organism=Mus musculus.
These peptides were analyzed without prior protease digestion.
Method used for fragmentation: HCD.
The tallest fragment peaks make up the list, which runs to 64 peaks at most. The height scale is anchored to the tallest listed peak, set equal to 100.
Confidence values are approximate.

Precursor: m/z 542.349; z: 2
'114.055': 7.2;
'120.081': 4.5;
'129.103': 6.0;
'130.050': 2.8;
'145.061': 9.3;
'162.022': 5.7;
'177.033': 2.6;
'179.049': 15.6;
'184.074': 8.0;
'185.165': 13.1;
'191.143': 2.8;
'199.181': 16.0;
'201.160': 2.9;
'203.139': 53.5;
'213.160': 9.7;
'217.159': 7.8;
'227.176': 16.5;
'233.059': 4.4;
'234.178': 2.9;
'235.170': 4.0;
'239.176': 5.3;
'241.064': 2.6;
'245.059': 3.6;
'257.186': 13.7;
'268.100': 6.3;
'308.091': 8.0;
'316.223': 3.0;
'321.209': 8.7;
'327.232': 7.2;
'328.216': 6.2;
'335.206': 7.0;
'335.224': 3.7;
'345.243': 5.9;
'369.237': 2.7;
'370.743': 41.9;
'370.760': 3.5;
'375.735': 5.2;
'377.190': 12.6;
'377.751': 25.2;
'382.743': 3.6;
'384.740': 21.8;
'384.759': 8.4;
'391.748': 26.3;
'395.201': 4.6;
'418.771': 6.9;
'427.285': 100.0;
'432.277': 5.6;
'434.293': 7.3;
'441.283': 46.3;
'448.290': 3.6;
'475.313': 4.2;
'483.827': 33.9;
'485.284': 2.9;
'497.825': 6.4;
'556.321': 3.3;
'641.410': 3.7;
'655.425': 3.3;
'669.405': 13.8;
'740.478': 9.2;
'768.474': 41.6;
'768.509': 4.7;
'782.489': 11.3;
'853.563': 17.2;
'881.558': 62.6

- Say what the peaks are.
  203.14 = y2, 316.22 = y3, 114.06 = b1, 485.28 = b4, 556.32 = b5, 669.41 = b6, 335.21 = b6^2, 768.47 = b7, 384.74 = b7^2, 881.56 = b8, 441.28 = b8^2, 497.83 = b9^2, 375.74 = b7-H2O^2, 432.28 = b8-H2O^2, 641.41 = a6, 740.48 = a7, 853.56 = a8

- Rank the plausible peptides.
  [+42.0106]-ASKRALVILA
Confidence: secure, 99%